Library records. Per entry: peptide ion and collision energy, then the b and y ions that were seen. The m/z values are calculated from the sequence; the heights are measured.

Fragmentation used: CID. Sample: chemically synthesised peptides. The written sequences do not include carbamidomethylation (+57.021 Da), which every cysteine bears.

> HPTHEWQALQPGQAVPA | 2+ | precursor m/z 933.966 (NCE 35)
286.176 2 y3
336.167 1 b3
357.213 1 y4
473.226 2 b4
485.272 3 y5
494.225 1 b8²⁺
542.293 2 y6
602.268 4 b5
614.797 8 b10²⁺
639.346 59 y7
663.323 7 b11²⁺
691.834 3 b12²⁺
755.863 28 b13²⁺
766.386 5 y14²⁺
767.405 31 y8
788.347 8 b6
791.381 157 b14²⁺
840.916 999 b15²⁺
865.436 11 y16²⁺
880.489 22 y9
889.442 52 b16²⁺
916.406 79 b7
951.526 3 y10
987.443 15 b8
1079.584 5 y11
1100.527 51 b9
1228.586 190 b10
1265.664 2 y12
1325.639 2 b11
1382.660 3 b12
1394.706 1 y13
1510.719 3 b13
1531.765 2 y14
1581.756 6 b14
1632.813 10 y15
1680.824 12 b15

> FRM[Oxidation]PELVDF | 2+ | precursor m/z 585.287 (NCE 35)
166.086 24 y1
281.113 540 y2
304.177 27 b2
339.157 4 b5²⁺
380.182 71 y3
395.699 53 b6²⁺
445.234 251 b7²⁺
451.212 56 b3
493.266 72 y4
502.747 994 b8²⁺
511.752 21 y8²⁺
548.265 6 b4
622.308 2 y5
677.308 83 b5
719.361 50 y6
790.392 259 b6
866.396 34 y7
889.460 999 b7
1004.487 168 b8
1022.498 4 y8

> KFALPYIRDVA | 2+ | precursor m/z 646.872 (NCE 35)
276.171 27 b2
287.171 5 y5²⁺
304.150 1 y3
347.208 20 b3
417.229 13 y7²⁺
417.250 13 b7²⁺
460.251 252 y4
460.292 252 b4
473.771 5 y8²⁺
495.300 16 b8²⁺
552.814 147 b9²⁺
557.345 11 b5
573.336 20 y5
582.824 19 y10²⁺
602.348 195 b10²⁺
720.408 9 b6
736.399 32 y6
833.452 999 y7
833.492 999 b7
946.536 120 y8
989.593 1 b8
1017.573 209 y9
1104.620 4 b9
1164.641 217 y10

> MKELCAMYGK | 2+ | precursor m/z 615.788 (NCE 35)
204.134 43 y2
260.143 131 b2
285.141 4 y5²⁺
365.157 6 y6²⁺
367.172 112 b6²⁺
367.198 112 y3
389.185 175 b3
486.220 21 y8²⁺
498.238 87 y4
502.269 122 b4
514.224 8 b8²⁺
550.267 302 y9²⁺
569.275 141 y5
662.300 71 b5
729.306 288 y6
733.337 66 b6
842.390 371 y7
864.378 114 b7
971.432 999 y8
1027.441 138 b8
1084.462 63 b9
1099.527 61 y9

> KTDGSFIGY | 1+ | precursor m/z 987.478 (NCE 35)
345.177 69 b3
352.187 18 y3
402.198 17 b4
489.230 72 b5
499.255 11 y4
586.287 7 y5
636.299 234 b6
643.309 57 y6
749.383 999 b7
758.336 17 y7
806.404 344 b8
859.383 88 y8